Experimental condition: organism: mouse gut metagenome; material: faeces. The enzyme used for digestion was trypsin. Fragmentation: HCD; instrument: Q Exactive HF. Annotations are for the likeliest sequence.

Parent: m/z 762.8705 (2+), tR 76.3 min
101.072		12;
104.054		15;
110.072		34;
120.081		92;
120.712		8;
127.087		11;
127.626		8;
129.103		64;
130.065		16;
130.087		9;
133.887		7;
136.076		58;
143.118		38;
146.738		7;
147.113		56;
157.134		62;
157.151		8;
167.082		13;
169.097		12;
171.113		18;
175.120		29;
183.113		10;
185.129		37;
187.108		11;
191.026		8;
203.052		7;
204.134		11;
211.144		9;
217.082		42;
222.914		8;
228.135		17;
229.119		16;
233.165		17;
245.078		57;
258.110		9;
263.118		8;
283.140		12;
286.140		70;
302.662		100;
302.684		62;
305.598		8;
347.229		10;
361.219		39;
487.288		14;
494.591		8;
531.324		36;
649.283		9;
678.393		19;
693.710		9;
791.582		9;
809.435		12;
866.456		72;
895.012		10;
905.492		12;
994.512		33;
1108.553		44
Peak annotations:
  120.081 immonium F
  866.456 y8
  286.140 b3
  1108.553 y10
  361.219 y3
  143.118 a2
  531.324 y5
  994.512 y9
  175.120 y1
  678.393 y6
  171.113 b2
  104.054 immonium M
  101.072 immonium Q
  809.435 y7
Rank 1: VADMNQGMFGISVR
ID confidence: 99%
Modified residues: none
Calculated mass: 1523.7225 Da
Matched intensity: 37%
Backbone bonds with an ion: 10 of 13
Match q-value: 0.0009
Residues the ladder does not order: V1-A2, G10-I11, S12-V13